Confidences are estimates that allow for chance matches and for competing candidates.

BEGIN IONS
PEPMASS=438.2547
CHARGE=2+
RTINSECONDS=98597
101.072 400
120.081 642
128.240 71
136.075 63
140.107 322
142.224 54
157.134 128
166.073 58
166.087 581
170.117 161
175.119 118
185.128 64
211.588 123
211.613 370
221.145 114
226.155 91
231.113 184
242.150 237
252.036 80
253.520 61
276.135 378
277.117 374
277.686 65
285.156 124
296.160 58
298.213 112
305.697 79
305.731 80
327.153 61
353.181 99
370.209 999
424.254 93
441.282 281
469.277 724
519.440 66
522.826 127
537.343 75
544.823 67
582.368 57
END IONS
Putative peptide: K[Propionyl]GQVIQF, probability 0.45; alternatively [Propionyl]-KGQVIQF, probability 0.45
Peak identities (top candidate): 101.072: Q immonium; 120.081: F immonium; 157.134: a1; 166.087: y1; 242.150: b2; 276.135: y2-H2O; 277.117: y2-NH3; 285.156: int(GQV); 353.181: b3-NH3; 370.209: b3; 441.282: a4; 469.277: b4

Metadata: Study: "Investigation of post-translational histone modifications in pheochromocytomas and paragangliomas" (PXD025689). Origin (species): Homo sapiens. Global histone post-translational modifications were profiled in formalin-fixed paraffin-embedded pheochromocytoma and paraganglioma tumours of known genetic aetiology, to complement DNA methylation data. The design compares Cluster 1A (succinate dehydrogenase-deficient, SDHx) tumours with tumours of other classes, plus one normal adrenal medulla control. Conditions of this sample: extract: histone enrichment, propionylation and phenyl isocyanate derivatisation. Proteolysis: trypsin. Recorded on Q Exactive HF.